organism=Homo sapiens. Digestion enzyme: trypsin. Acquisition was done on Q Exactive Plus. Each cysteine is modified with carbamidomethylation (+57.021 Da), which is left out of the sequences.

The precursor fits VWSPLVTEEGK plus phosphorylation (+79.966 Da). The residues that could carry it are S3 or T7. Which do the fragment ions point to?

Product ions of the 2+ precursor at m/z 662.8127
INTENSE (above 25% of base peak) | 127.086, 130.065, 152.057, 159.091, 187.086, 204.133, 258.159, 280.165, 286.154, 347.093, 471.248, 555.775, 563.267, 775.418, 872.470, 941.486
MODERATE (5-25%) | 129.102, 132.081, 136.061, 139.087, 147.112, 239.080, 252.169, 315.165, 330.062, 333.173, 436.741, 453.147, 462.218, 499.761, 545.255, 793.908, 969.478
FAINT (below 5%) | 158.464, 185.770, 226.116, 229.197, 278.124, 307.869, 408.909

S3 is the site: VWS(+79.97)PLVTEEGK. Judged by y_5 at 563.267, y_7 at 775.418 and y_8 at 872.470, the fit is to S3 and not to T7.

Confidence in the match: firm, 99%
Interpreted peaks: 129.102 is y_1-H2O; 147.112 is y_1; 159.091 is immonium W; 204.133 is y_2; 258.159 is a_2; 286.154 is b_2; 315.165 is y_3-H2O; 333.173 is y_3; 436.741 is y_8 2+; 453.147 is b_3; 462.218 is y_4; 471.248 is y_9-H3PO4 2+; 545.255 is y_5-H2O; 563.267 is y_5; 775.418 is y_7; 872.470 is y_8; 941.486 is y_9-H3PO4